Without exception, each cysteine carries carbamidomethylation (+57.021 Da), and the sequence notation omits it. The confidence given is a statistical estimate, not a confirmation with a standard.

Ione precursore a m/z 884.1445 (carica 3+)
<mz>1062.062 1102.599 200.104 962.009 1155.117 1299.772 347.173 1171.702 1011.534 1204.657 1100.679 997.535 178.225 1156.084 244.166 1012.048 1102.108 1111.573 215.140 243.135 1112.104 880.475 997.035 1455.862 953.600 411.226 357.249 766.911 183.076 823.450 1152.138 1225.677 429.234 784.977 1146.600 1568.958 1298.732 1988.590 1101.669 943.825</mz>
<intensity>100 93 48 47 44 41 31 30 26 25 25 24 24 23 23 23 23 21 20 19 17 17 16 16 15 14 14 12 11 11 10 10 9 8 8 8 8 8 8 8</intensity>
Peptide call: EIVSVTVYNLGTAINTLSSELDRR [very likely, 90%]
Formula: C114H192N32O40; Monoisotopic mass: 2649.3974 Da; Mass error: +5.4 ppm; Bond coverage: 9 of 23; Residues whose order the peaks leave open: E1-I2, G11-R24
Peak identities: 215.140 a2, 243.135 b2, 411.226 b4-H2O, 429.234 b4, 766.911 y14²⁺, 823.450 y15²⁺, 880.475 y16²⁺, 962.009 y17²⁺, 1011.534 y18²⁺, 1062.062 y19²⁺, 1102.599 y20-H2O²⁺, 1146.600 y21-NH3²⁺, 1155.117 y21²⁺, 1204.657 y22²⁺

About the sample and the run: The peptides come from proteins digested with trypsin. Mass spectrometer Orbitrap Fusion Lumos, fragmentation HCD.